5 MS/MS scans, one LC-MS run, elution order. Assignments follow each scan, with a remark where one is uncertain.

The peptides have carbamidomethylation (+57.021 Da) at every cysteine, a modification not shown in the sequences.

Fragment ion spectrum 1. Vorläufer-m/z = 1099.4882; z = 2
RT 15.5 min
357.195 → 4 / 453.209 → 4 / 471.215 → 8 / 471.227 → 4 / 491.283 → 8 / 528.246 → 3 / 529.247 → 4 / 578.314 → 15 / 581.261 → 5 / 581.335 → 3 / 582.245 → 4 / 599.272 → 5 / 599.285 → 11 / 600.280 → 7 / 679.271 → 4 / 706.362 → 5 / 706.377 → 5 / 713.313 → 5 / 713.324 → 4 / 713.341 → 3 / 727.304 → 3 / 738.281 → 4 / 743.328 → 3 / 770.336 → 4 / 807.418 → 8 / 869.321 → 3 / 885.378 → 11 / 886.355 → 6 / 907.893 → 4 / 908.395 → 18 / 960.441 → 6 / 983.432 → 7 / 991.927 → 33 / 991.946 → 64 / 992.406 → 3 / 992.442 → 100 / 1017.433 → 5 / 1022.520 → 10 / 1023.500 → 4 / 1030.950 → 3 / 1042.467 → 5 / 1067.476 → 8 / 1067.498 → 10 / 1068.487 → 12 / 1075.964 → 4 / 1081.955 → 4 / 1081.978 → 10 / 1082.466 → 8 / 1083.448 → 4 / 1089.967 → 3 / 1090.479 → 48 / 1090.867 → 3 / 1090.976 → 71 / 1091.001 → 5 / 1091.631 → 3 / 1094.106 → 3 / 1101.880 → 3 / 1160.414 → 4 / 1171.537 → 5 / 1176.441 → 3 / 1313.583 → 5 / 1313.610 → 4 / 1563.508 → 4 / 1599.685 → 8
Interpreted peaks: b(5)-H2O 453.209, b(5) 471.215, y(5) 491.283, b(6) 528.246, y(6) 578.314, b(7)-H2O 581.261, b(7)-NH3 582.245, b(7) 599.272, y(7) 706.377, b(8) 713.324, y(15) 2+ 743.328, b(9) 770.336, y(8) 807.418, b(10) 885.378, y(19) 2+ 907.893, y(21)-NH3 2+ 983.432, y(21) 2+ 991.946, y(21) 2+ isotope 992.442, y(10) 1022.520, y(22) 2+ 1042.467, prec-H2O 2+ 1090.479, prec-NH3 2+ 1090.976, b(13) 1176.441, y(13) 1313.610, y(16) 1599.685
Candidate sequences: {"NTPASGANGDGSM(+15.99)SQTQSGSTVK": "high"}
PTMs: oxidation on M13 | Matched intensity: 63% | Cleavages seen: 14 of 22

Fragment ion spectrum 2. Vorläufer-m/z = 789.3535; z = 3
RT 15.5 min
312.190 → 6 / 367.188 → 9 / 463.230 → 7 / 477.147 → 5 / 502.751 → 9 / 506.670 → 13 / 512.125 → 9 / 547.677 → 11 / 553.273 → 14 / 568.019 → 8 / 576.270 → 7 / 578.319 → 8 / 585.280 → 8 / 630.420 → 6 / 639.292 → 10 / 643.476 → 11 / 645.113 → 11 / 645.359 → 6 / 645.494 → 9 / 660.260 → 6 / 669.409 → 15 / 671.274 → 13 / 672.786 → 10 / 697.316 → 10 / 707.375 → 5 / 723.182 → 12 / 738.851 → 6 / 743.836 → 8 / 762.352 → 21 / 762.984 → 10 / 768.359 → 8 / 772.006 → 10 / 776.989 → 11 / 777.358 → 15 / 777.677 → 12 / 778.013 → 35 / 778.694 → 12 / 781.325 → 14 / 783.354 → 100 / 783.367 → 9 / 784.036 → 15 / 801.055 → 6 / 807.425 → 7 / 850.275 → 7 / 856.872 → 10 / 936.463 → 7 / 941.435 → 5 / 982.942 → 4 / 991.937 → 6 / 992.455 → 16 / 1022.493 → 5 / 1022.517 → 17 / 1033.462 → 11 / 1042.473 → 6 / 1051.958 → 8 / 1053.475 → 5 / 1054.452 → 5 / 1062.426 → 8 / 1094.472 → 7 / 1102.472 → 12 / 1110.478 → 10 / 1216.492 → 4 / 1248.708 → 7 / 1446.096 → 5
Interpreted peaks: no ion series assigned
Candidate sequences: none found

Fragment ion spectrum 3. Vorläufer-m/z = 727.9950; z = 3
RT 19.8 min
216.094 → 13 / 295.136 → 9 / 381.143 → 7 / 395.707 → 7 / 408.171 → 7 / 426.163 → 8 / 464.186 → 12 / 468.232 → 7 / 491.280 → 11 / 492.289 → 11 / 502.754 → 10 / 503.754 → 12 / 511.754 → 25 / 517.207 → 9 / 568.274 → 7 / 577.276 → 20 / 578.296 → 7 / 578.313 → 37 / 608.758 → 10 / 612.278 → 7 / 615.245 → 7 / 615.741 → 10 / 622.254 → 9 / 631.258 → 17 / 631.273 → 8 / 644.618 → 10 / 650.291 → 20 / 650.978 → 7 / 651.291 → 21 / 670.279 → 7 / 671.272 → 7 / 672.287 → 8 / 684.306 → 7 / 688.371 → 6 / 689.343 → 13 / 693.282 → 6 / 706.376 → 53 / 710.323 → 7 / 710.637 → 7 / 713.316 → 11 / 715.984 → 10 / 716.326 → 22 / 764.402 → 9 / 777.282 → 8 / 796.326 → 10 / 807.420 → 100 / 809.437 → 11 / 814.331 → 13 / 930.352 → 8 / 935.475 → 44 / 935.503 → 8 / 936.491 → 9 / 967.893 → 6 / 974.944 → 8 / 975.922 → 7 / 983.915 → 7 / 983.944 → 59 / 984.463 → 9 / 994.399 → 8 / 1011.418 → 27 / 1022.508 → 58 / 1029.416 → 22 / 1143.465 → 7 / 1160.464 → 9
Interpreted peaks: b(2) 216.094, b(3)-H2O 295.136, y(8)-NH3 2+ 395.707, y(5) 491.280, y(10)-H2O 2+ 502.754, y(10) 2+ 511.754, y(11)-H2O 2+ 568.274, y(11) 2+ 577.276, y(6) 578.313, y(12)-NH3 2+ 612.278, y(7)-H2O 688.371, y(7)-NH3 689.343, y(7) 706.376, b(8) 713.316, y(8) 807.420, y(9) 935.475, y(21)-H2O 2+ 974.944, y(21) 2+ 983.944, b(12)-H2O 1011.418, y(10) 1022.508, b(12) 1029.416, b(13) 1160.464
Candidate sequences: {"NTPASGANGDGSMSQTQSGSTVK": "fairly high"}
PTMs: none | Matched intensity: 58% | Cleavages seen: 9 of 22

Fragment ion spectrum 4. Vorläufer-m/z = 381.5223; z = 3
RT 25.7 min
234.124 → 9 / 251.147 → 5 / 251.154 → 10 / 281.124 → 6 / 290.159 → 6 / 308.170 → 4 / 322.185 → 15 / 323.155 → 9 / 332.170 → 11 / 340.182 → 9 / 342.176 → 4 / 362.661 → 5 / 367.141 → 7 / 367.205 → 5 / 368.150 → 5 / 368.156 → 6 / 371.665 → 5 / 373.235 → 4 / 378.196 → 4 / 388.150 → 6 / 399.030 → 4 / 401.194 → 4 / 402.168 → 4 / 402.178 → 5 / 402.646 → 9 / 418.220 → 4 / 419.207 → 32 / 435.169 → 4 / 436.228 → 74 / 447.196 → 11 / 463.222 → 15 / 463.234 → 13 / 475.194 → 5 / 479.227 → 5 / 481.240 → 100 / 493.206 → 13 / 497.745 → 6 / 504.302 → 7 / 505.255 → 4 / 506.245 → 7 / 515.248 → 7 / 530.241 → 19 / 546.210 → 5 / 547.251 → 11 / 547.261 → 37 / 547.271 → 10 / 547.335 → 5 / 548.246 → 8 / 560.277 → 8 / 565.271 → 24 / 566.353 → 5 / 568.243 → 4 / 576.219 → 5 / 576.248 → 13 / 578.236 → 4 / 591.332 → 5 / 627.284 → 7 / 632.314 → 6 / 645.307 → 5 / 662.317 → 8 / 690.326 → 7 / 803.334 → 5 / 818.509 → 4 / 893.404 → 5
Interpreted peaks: no ion series assigned
Candidate sequences: not identified

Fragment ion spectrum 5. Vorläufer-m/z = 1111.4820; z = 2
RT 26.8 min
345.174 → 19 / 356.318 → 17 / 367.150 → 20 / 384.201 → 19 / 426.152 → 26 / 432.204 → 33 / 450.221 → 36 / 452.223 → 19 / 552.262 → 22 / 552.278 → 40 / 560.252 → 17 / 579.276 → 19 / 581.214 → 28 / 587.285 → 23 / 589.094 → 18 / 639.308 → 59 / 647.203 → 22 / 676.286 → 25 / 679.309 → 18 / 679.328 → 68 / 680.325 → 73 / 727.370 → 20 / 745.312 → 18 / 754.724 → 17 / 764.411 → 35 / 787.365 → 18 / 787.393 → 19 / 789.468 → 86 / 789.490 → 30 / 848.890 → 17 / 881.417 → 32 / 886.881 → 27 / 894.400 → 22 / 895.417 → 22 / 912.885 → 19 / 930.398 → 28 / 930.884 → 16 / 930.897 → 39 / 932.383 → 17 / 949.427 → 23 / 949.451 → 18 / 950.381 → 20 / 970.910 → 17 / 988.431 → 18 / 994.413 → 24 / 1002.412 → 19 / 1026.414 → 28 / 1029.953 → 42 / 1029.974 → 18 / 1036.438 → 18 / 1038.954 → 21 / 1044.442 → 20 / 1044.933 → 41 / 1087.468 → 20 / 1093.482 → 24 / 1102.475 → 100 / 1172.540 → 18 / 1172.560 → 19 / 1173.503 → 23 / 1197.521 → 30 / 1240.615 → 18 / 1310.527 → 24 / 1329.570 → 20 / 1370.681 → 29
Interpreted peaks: y(4)-H2O 345.174, y(5)-H2O 432.204, y(5) 450.221, b(6) 552.278, b(7) 639.308, b(8)-NH3 679.309, y(7) 679.328, b(10) 881.417, b(12)-NH3 1036.438, prec-H2O 2+ 1102.475, b(14) 1197.521, b(15)-H2O 1310.527
Candidate sequences: {"APNTPASGANGDGSMSQTQSGSTV": "fairly high"}
PTMs: none | Matched intensity: 27% | Cleavages seen: 6 of 23

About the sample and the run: The material is from Candidatus Lokiarchaeum ossiferum. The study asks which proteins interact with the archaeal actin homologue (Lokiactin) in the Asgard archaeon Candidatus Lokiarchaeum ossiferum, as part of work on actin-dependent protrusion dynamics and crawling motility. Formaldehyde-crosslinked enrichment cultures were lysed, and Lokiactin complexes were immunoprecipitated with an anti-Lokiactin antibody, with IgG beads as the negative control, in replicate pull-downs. Recorded for this sample: material: formaldehyde-crosslinked cell lysate; treatment: IgG beads (control); extract: immunoprecipitation, on-bead digest. Proteins were subjected to digestion with trypsin. The measurements were made on timsTOF HT.